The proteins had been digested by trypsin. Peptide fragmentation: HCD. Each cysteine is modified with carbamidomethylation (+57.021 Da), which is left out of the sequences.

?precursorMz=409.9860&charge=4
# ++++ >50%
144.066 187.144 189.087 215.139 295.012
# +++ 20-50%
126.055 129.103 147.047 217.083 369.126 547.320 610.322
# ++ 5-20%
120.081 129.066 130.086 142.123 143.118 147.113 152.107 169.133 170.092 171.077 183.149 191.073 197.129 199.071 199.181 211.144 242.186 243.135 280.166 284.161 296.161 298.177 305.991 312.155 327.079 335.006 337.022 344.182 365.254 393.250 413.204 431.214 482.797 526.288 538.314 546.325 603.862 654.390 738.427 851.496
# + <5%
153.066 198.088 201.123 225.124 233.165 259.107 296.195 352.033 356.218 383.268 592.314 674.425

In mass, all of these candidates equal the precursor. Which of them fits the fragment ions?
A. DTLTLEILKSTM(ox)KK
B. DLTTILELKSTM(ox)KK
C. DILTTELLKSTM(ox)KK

Answer: A

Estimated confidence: very high, 99%
Peak identities: {"y1-H2O": 129.103, "y1-NH3": 130.086, "y1": 147.113, "a2": 189.087, "b2-H2O": 199.071, "b2": 217.083, "b3-H2O": 312.155, "int(TLE)": 344.182, "int(LEI)": 356.218, "b4-H2O": 413.204, "b4": 431.214, "y8(2+)": 482.797, "b5-H2O": 526.288, "y9-H2O(2+)": 538.314, "y5-CH4SO": 546.325, "y9(2+)": 547.320, "y5-H2O": 592.314, "y10(2+)": 603.862, "y5": 610.322, "y11(2+)": 654.390, "y6-CH4SO": 674.425, "y6": 738.427, "y7": 851.496}